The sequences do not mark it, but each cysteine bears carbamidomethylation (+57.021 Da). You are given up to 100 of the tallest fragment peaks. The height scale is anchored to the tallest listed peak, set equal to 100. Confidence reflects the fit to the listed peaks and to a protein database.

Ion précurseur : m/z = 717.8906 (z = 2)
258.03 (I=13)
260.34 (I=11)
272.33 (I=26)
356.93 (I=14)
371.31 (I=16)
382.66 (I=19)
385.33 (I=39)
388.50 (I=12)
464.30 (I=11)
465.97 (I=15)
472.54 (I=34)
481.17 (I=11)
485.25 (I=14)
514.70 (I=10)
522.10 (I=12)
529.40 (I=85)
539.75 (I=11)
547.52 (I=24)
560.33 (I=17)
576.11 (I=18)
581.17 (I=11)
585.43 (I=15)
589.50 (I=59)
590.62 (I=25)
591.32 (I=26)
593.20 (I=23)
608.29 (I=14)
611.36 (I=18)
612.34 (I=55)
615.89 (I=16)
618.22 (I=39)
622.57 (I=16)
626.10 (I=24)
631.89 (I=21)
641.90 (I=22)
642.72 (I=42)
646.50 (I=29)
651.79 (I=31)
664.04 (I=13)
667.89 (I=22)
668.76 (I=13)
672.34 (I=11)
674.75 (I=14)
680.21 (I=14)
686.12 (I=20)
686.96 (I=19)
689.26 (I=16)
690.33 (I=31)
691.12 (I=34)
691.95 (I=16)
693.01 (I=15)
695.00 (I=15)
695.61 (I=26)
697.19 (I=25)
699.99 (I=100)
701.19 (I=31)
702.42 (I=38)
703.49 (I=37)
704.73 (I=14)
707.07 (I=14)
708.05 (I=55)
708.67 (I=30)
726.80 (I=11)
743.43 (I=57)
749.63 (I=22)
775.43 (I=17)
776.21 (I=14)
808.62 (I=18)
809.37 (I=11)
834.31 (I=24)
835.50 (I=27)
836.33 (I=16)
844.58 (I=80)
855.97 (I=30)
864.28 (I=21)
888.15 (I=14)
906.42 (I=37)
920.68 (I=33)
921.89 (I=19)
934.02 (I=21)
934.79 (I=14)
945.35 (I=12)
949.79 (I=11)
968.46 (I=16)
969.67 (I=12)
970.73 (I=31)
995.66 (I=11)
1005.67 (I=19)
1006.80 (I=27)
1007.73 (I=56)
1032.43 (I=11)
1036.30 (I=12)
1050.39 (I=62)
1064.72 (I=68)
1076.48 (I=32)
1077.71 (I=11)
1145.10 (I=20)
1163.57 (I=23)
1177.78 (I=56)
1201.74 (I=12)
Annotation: y2+ 272.33; y3+ 385.33; y4+ 472.54; y5+ 529.40; y6+ 642.72; y7+ 743.43; y8+ 844.58; y9+ 1007.73; y10+ 1064.72; y11+ 1177.78; y11++ 589.50; b2+ 258.03; b3+ 371.31; b5+ 591.32; b8+ 906.42; b11+ 1163.57; b7-H2O+ 775.43
Match: AWLGYTTLGSLPR 0.99
Mods: none | Calculated monoisotopic mass: 1433.7667 Da | Precursor mass error: -0.0 ppm | Share of listed intensity explained: 29% | Precursor neutral mass: 1433.767 Da

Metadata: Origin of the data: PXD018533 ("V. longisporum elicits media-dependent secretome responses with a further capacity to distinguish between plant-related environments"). This sample is of Verticillium longisporum origin. Recorded for this sample: strain: Vl43; material: culture supernatant (exoproteome); medium: simulated xylem medium; time: 4 days in test medium after 4 days pre-culture. Digestion: trypsin. Precursors were fragmented using CID; instrument: LTQ Orbitrap Velos. The fragment scans are low resolution (about ±0.5 m/z).